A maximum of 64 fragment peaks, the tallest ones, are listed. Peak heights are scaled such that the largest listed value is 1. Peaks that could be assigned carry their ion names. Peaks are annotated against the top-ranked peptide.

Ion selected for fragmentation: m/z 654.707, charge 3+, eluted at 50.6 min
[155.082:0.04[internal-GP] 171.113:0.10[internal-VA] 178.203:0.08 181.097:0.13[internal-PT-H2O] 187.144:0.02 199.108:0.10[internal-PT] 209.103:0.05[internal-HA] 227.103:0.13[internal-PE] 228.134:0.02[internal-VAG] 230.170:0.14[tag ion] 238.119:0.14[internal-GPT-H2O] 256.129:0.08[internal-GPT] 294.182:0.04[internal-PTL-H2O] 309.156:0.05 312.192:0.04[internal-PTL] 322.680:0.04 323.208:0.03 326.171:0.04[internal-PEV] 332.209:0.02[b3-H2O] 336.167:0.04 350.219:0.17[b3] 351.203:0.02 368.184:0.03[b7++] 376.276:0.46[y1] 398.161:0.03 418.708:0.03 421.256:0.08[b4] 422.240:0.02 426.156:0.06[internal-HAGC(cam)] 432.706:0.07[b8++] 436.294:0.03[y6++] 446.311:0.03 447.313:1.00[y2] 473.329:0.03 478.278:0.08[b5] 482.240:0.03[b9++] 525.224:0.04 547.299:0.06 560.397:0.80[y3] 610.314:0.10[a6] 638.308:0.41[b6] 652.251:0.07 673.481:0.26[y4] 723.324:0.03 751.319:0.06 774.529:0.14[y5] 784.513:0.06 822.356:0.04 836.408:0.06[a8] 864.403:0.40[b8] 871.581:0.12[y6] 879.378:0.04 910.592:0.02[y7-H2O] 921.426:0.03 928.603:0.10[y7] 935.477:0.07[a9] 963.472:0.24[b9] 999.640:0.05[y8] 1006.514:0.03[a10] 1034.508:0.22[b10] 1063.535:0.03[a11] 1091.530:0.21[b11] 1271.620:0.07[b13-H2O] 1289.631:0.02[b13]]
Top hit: IVHAGC(cam)PEVAGPTLLAK(tmt), 99%
Modifications: carbamidomethylation on C6 and a TMT 6/10/11-plex tag on K17
Chemical formula: C85[13C]4H149N22[15N]O24S
Bonds covered: 14 of 16
Neutral mass: 1961.099 Da

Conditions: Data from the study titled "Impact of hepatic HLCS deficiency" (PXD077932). The sample analysed here came from Mus musculus. Sample conditions: run type: fraction series; material: liver; genotype: Hlcs floxed; time: 24 h fasted; tmt mix: eGFP-injected control and iCre-injected Hlcs liver knockout; fraction: 3. Protease: trypsin. Instrument: Orbitrap Fusion Lumos (fragmentation by HCD).